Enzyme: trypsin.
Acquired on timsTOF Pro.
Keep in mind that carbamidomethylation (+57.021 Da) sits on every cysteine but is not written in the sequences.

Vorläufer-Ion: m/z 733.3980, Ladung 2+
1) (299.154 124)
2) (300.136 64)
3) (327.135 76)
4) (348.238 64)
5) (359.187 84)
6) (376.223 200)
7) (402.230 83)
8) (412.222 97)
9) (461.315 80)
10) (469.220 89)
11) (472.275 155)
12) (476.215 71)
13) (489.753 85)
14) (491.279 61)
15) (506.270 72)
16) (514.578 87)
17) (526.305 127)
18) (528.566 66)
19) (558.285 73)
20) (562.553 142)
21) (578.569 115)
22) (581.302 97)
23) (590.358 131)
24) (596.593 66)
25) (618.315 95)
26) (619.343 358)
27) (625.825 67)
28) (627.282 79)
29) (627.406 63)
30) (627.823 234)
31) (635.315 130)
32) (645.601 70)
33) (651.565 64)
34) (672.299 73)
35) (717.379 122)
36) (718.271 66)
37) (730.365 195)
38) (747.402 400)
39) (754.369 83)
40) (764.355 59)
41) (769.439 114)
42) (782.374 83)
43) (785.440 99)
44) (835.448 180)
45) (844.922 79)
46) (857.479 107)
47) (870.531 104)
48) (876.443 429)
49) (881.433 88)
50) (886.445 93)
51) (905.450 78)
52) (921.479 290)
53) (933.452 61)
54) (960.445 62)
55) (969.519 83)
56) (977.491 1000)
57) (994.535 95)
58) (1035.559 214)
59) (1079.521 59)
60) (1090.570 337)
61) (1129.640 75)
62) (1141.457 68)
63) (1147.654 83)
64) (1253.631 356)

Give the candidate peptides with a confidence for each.
  LVYITEQFPDLK	99%

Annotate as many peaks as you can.
376.22 is b3, 472.28 is y4, 590.36 is b5, 618.32 is y10-H2O++, 619.34 is y5, 747.40 is y6, 876.44 is y7, 977.49 is y8, 1090.57 is y9, 1253.63 is y10

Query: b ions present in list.
b3 and b5.